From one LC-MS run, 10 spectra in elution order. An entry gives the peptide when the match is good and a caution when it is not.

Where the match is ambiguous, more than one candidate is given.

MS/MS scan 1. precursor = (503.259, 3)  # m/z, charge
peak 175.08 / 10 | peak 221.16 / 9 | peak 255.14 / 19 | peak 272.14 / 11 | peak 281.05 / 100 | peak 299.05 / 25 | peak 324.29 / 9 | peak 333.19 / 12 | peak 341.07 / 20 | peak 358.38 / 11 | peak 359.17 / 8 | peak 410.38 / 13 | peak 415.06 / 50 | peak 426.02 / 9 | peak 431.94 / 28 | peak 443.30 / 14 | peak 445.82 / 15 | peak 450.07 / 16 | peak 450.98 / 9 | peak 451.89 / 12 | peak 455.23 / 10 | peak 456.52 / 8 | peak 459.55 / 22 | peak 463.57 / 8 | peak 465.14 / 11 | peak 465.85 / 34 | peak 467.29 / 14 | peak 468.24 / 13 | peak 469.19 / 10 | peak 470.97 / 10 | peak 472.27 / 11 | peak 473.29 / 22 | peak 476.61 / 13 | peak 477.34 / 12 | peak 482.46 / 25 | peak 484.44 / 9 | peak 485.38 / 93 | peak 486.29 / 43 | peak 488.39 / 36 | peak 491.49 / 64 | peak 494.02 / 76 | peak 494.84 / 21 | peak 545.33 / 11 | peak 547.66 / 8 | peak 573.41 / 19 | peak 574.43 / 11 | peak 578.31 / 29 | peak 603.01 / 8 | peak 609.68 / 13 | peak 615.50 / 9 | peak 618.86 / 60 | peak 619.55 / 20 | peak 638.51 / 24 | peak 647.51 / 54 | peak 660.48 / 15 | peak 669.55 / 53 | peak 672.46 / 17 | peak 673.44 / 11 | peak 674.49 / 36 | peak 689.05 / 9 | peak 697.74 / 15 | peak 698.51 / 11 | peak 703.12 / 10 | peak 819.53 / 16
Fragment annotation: 175.08: y1, 491.49: y5, 578.31: y6, 358.38: y7²⁺, 618.86: y12²⁺, 669.55: y13²⁺, 272.14: b2, 472.27: b4, 465.85: b8²⁺, 473.29: y5-H2O
Candidate sequences:
#1 (cam)-LTAEHLAHSGSTAR: 65%

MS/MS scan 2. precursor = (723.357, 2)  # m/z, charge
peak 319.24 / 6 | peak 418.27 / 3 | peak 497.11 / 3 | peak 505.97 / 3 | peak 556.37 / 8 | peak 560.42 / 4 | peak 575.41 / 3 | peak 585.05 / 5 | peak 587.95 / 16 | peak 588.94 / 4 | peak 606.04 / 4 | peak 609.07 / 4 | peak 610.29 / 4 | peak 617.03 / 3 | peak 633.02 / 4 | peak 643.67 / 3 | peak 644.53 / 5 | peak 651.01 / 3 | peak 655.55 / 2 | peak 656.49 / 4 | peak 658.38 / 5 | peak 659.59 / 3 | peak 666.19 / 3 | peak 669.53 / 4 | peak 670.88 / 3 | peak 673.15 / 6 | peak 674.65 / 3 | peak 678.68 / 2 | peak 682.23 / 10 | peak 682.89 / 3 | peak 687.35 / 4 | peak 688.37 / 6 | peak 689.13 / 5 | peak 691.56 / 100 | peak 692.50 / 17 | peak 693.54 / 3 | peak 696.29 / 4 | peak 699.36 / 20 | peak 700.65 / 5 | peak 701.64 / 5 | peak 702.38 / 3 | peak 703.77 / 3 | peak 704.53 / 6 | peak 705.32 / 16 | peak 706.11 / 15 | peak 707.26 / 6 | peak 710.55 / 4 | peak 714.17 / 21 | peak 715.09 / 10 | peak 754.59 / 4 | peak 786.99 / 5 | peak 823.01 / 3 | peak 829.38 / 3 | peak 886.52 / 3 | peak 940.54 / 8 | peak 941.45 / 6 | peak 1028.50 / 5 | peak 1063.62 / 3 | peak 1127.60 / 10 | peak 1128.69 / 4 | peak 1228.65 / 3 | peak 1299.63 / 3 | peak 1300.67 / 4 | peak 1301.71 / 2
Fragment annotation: 319.24: y3, 418.27: y4, 560.42: y6, 754.59: y7, 940.54: y9, 587.95: y11²⁺, 886.52: b8, 1028.50: b10, 1127.60: b11, 1228.65: b12, 1299.63: b13, 714.17: parent-H2O²⁺, 941.45: y9 M+1, 1128.69: b11 M+1
Candidate sequences:
#1 TGLSM(ox)GEH(cam)AAVTAK: 70%

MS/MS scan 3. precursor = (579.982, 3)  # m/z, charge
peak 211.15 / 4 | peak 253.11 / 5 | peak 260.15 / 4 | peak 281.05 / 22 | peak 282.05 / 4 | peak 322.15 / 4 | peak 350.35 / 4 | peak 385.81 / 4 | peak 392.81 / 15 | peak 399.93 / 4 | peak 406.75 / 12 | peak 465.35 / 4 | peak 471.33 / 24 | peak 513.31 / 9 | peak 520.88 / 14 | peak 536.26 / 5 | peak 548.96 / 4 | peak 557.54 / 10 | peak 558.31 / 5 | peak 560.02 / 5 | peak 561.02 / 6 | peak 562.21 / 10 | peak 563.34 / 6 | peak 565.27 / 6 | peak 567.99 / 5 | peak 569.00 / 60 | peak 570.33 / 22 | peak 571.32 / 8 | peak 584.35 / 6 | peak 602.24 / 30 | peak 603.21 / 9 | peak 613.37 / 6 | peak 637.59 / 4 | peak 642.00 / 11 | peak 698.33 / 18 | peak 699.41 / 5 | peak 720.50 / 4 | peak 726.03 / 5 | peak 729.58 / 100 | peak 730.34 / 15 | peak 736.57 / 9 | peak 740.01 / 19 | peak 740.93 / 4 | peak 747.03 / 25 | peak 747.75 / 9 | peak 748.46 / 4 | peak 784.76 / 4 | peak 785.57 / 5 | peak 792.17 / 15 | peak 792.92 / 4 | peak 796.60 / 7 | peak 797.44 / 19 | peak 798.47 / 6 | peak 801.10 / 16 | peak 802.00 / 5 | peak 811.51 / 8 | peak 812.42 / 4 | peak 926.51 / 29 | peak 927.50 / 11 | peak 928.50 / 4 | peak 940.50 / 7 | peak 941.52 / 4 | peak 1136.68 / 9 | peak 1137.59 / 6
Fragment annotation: 260.15: y2, 513.31: y5, 584.35: y6, 698.33: y7, 797.44: y8, 926.51: y9, 1136.68: y11, 569.00: y11²⁺, 637.59: y12²⁺, 729.58: y14²⁺, 801.10: y15²⁺, 281.05: b2, 602.24: b5, 406.75: b7²⁺, 471.33: b8²⁺, 613.37: b11²⁺, 642.00: b12²⁺, 740.01: b14²⁺, 796.60: b15²⁺, 253.11: a2, 603.21: b5 M+1, 798.47: y8 M+1, 927.50: y9 M+1, 1137.59: y11 M+1
Candidate sequences:
#1 HE(me)PSHPIEVNAGPVLK: 90%
Chemical formula: C78H124N22O23; Source protein: Probable M18 family aminopeptidase 2 (apeB, P9WHT1); Species: Mycobacterium tuberculosis

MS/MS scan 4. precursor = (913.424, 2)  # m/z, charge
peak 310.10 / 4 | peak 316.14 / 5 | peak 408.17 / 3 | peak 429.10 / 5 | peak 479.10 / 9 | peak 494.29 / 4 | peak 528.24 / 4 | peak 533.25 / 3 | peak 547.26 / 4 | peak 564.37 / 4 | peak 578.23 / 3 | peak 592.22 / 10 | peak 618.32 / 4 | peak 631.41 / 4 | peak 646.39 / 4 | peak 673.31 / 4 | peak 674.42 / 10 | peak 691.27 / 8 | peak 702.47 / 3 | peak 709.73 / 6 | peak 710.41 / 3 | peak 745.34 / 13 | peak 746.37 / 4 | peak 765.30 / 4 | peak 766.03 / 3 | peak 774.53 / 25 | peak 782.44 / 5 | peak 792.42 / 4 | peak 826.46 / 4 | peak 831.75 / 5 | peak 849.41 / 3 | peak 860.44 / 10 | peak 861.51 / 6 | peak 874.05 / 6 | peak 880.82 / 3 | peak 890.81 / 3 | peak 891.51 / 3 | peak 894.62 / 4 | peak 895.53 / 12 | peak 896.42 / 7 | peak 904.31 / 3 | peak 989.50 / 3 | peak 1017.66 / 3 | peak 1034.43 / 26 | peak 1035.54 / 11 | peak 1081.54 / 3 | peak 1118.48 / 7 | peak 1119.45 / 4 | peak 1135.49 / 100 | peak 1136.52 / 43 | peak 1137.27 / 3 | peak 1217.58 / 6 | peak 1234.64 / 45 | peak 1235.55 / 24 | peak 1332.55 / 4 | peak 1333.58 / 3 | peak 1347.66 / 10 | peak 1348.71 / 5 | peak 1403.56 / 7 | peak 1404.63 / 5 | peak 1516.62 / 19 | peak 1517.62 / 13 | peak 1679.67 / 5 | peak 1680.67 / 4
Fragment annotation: 310.10: y2, 494.29: y4, 631.41: y5, 745.34: y6, 860.44: y7, 1034.43: y8, 1135.49: y9, 1234.64: y10, 1347.66: y11, 674.42: y11²⁺, 709.73: y12²⁺, 774.53: y13²⁺, 408.17: b3, 479.10: b4, 592.22: b5, 691.27: b6, 792.42: b7, 1081.54: b9, 1332.55: b11, 1403.56: b12, 1516.62: b13, 1679.67: b14, 1118.48: y9-NH3, 1217.58: y10-NH3, 673.31: b6-H2O, 564.37: a5, 746.37: y6 M+1, 861.51: y7 M+1, 1035.54: y8 M+1, 1119.45: y9-NH3 M+1, 1136.52: y9 M+1, 1235.55: y10 M+1, 1333.58: b11 M+1, 1348.71: y11 M+1, 1404.63: b12 M+1, 1517.62: b13 M+1, 1680.67: b14 M+1
Candidate sequences:
#1 YDEALVTC(pam)DNHAIYK: 75%

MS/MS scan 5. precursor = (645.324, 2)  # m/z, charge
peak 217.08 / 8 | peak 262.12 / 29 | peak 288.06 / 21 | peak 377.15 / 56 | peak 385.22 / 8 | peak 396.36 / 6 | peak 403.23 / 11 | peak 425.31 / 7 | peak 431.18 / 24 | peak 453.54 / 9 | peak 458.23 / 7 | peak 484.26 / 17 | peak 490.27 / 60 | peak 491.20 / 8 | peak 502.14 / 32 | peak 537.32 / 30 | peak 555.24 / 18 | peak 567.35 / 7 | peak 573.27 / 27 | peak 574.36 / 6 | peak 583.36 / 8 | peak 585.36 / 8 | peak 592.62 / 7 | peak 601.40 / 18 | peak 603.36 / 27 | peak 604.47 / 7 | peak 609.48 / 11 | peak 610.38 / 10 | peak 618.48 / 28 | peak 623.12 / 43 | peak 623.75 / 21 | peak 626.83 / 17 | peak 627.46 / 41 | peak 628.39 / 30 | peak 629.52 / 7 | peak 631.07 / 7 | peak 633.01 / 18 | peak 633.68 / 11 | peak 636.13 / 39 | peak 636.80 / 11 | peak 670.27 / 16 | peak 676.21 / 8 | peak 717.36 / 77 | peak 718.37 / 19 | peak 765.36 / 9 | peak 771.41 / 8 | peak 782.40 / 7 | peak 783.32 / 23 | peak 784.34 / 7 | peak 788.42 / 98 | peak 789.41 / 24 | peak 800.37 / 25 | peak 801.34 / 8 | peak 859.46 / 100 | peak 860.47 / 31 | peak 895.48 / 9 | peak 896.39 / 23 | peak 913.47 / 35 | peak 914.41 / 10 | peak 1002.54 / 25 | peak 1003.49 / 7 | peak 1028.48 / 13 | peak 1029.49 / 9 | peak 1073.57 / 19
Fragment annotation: 262.12: y2, 377.15: y3, 490.27: y4, 603.36: y5, 717.36: y6, 788.42: y7, 859.46: y8, 1002.54: y9, 1073.57: y10, 537.32: y10²⁺, 217.08: b2, 288.06: b3, 431.18: b4, 502.14: b5, 573.27: b6, 800.37: b8, 913.47: b9, 1028.48: b10, 585.36: y5-H2O, 771.41: y7-NH3, 484.26: b5-H2O, 555.24: b6-H2O, 670.27: b7-NH3, 782.40: b8-H2O, 783.32: b8-NH3, 895.48: b9-H2O, 896.39: b9-NH3, 403.23: a4, 636.13: parent-H2O²⁺, 491.20: y4 M+1, 574.36: b6 M+1, 604.47: y5 M+1, 718.37: y6 M+1, 784.34: b8-NH3 M+1, 789.41: y7 M+1, 801.34: b8 M+1, 860.47: y8 M+1, 914.41: b9 M+1, 1003.49: y9 M+1, 1029.49: b10 M+1
Candidate sequences:
#1 TDAE(me)AANLIDSR: 90%
Chemical formula: C52H88N16O22; Source protein: Putative isocitrate lyase subunit A (aceAa, O07718); Species: Mycobacterium tuberculosis

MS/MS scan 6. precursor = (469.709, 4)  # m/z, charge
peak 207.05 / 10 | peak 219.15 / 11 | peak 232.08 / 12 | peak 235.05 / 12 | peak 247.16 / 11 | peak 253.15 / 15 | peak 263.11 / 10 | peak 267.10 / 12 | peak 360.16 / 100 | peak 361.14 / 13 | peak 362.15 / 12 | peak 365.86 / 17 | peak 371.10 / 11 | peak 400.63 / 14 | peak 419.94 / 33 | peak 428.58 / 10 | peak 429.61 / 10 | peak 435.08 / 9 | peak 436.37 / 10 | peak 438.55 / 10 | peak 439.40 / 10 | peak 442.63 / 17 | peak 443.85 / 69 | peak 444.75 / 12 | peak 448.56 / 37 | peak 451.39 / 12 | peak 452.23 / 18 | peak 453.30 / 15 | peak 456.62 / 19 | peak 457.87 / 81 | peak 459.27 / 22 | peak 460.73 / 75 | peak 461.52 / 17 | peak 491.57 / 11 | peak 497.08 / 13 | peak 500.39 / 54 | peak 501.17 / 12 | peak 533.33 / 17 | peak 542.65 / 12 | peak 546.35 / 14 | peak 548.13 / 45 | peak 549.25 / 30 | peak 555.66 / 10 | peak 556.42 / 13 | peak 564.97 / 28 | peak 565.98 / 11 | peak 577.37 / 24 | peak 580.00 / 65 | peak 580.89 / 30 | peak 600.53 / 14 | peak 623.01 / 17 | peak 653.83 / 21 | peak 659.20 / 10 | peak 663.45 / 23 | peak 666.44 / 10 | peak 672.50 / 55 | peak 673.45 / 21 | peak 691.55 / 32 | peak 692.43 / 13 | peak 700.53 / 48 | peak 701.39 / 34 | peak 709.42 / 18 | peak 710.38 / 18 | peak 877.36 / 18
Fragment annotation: 232.08: y2, 360.16: y3, 459.27: y4, 546.35: y5, 443.85: y8²⁺, 500.39: y9²⁺, 564.97: y10²⁺, 600.53: y11²⁺, 672.50: y13²⁺, 235.05: b2, 419.94: b4, 533.33: b5, 877.36: b9, 709.42: b14²⁺, 700.53: b14-H2O²⁺, 207.05: a2, 361.14: y3 M+1
Candidate sequences:
#1 YANAIGSAELAESSVQGR with an iron(III) ion in place of three protons (+52.911 Da) (unlocalised): 90%
Source protein: PspA protein (pspA, P9WHP5); Species: Mycobacterium tuberculosis

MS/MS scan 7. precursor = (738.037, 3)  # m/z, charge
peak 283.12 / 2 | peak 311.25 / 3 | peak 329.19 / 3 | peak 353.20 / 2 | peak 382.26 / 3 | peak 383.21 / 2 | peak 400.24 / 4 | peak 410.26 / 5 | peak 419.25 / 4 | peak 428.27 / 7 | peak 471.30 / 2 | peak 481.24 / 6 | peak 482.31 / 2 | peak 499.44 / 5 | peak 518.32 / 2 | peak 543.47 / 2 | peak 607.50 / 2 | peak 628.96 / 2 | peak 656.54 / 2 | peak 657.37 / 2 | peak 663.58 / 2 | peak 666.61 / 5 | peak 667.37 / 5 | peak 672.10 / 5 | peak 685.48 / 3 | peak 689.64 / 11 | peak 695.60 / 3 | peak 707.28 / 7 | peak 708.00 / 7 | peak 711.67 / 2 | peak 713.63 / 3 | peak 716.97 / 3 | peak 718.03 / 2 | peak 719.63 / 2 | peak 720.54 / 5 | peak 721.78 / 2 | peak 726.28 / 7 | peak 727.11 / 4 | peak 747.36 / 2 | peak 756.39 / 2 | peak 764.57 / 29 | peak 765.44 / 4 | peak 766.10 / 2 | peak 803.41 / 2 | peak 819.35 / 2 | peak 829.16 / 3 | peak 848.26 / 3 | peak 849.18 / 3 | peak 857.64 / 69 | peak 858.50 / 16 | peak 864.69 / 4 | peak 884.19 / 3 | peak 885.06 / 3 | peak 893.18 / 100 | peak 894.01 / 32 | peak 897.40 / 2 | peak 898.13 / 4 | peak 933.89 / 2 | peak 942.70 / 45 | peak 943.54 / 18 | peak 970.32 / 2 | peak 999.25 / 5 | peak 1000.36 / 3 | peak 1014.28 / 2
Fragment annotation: 419.25: y3, 747.36: y6, 764.57: y13²⁺, 857.64: y14²⁺, 893.18: y15²⁺, 942.70: y16²⁺, 329.19: b4, 428.27: b5, 499.44: b6, 685.48: b7, 689.64: y18-H2O³⁺, 311.25: b4-H2O, 410.26: b5-H2O
Candidate sequences:
#1 AGSLVAWNAEQSGH(cam)TQVPFR: 65%

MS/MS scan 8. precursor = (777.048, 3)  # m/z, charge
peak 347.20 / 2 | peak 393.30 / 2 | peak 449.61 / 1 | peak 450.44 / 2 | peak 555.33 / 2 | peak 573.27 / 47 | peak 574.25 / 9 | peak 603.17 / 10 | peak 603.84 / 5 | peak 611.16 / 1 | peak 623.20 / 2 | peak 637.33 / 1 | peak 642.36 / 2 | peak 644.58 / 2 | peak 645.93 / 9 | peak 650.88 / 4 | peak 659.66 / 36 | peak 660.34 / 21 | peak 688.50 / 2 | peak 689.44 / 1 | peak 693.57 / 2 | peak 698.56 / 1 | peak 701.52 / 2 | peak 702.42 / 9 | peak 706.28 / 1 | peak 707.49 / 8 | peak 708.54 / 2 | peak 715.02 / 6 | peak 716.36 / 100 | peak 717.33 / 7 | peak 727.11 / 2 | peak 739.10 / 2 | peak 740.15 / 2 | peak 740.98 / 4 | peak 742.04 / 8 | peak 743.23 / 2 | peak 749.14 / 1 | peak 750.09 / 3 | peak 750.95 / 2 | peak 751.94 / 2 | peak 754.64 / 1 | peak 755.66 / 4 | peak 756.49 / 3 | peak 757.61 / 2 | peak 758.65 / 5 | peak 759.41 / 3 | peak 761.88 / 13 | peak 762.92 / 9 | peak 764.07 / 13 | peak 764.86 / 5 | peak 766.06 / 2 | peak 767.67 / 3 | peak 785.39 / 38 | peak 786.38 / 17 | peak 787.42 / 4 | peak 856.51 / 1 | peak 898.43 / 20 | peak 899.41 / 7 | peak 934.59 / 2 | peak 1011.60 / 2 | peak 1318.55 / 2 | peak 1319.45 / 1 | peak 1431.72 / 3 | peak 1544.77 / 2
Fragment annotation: 347.20: y3, 573.27: y5, 785.39: y7, 393.30: y7²⁺, 898.43: y8, 603.17: b10²⁺, 659.66: b11²⁺, 1431.72: b12, 716.36: b12²⁺, 650.88: b11-H2O²⁺, 707.49: b12-H2O²⁺, 764.07: b13-H2O²⁺, 574.25: y5 M+1, 786.38: y7 M+1, 899.41: y8 M+1
Candidate sequences:
#1 GFQSIH(cam)ESDM(ox)LLLPDPETAR: 45%
#2 (cam)-GFQSIHESDM(ox)LLLPDPETAR: 20%

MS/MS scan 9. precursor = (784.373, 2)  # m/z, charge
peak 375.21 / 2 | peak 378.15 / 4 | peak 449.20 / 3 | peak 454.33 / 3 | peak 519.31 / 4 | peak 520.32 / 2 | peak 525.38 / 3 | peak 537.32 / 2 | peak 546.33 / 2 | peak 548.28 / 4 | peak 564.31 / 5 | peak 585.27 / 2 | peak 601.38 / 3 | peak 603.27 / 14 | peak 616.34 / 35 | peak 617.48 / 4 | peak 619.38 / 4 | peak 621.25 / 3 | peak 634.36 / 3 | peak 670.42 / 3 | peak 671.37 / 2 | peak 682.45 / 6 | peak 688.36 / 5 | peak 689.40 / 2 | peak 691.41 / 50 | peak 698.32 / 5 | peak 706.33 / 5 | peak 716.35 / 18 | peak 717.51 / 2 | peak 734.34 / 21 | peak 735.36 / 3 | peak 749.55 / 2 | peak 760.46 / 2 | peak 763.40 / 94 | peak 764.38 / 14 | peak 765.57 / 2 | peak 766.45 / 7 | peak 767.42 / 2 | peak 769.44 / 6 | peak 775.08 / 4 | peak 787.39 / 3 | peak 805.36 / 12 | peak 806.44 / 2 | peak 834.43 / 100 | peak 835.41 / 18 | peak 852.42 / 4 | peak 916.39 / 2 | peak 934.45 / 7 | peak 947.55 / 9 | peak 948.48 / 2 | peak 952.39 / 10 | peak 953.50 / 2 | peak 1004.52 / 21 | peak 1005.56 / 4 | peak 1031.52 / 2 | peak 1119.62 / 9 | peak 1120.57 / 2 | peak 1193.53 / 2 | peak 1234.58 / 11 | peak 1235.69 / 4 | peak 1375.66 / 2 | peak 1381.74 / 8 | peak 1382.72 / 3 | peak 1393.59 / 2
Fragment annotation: 375.21: y3, 519.31: y5, 616.34: y6, 763.40: y7, 834.43: y8, 947.55: y9, 1004.52: y10, 1119.62: y11, 1234.58: y12, 1381.74: y13, 691.41: y13²⁺, 449.20: b4, 564.31: b5, 621.25: b6, 734.34: b7, 805.36: b8, 952.39: b9, 1193.53: b12, 1393.59: b14, 546.33: b5-H2O, 603.27: b6-H2O, 716.35: b7-H2O, 787.39: b8-H2O, 934.45: b9-H2O, 1031.52: b10-H2O, 1375.66: b14-H2O, 706.33: a7, 617.48: y6 M+1, 717.51: b7-H2O M+1, 735.36: b7 M+1, 764.38: y7 M+1, 806.44: b8 M+1, 835.41: y8 M+1, 948.48: y9 M+1, 953.50: b9 M+1, 1005.56: y10 M+1, 1120.57: y11 M+1, 1235.69: y12 M+1, 1382.72: y13 M+1
Candidate sequences:
#1 SVFDDGLAFD(-h2o)GSSIR: 90%
Chemical formula: C69H102N18O24; Source protein: Glutamine synthetase (glnA1, P9WN39); Species: Mycobacterium tuberculosis

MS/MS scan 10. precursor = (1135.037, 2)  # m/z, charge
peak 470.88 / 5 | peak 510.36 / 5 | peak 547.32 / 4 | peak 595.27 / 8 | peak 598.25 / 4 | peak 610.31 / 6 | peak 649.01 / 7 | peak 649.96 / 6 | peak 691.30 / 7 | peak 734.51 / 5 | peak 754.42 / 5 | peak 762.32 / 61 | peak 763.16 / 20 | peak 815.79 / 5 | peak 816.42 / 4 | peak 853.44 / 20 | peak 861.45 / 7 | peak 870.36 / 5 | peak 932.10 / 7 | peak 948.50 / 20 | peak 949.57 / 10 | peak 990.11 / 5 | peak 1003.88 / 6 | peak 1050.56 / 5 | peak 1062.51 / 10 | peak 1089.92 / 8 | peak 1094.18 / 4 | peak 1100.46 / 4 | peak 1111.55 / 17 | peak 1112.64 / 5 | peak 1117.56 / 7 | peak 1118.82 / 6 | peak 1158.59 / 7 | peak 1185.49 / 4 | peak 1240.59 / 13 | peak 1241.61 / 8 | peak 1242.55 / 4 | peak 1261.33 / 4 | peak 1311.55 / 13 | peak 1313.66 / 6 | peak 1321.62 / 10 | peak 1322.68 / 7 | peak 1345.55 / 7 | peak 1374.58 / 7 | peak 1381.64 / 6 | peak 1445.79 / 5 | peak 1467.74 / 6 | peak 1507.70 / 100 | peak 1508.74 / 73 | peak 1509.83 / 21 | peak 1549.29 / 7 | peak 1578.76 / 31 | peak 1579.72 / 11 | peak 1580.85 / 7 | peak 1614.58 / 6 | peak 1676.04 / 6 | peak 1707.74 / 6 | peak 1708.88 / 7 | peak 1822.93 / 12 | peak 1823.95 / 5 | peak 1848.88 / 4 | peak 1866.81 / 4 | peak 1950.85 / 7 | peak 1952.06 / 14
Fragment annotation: 948.50: y9, 1111.55: y10, 1240.59: y11, 1311.55: y12, 1507.70: y14, 754.42: y14²⁺, 1578.76: y15, 1707.74: y16, 691.30: b6, 1158.59: b11, 1321.62: b12, 1822.93: b16, 1950.85: b18, 734.51: a7, 762.32: y8 or b7, 949.57: y9 M+1, 1112.64: y10 M+1, 1241.61: y11 M+1, 1322.68: b12 M+1, 1508.74: y14 M+1, 1579.72: y15 M+1, 1708.88: y16 M+1, 1823.95: b16 M+1
Candidate sequences:
#1 GLIDYEAPVAEYWPAFGAN(deam)GK: 90%
Chemical formula: C107H149N23O32; Source protein: Esterase/beta-lactamase LipL (lipL, P71778); Species: Mycobacterium tuberculosis

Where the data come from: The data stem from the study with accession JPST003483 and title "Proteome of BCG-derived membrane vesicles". Species: Mycobacterium tuberculosis variant bovis BCG. The proteomes of membrane vesicles (extracellular vesicles) from Mycobacterium bovis BCG were compared between two culture conditions: static culture in Sauton's medium, used for vaccine production, and planktonic culture in Mueller-Hinton II broth. Two samples came from each condition. Sample details: strain: BCG; material: membrane vesicles; extract: SDS-PAGE in-gel tryptic digest. Digested with trypsin. Acquired on LTQ Orbitrap Velos Pro. Fragment tolerance: 0.5 m/z.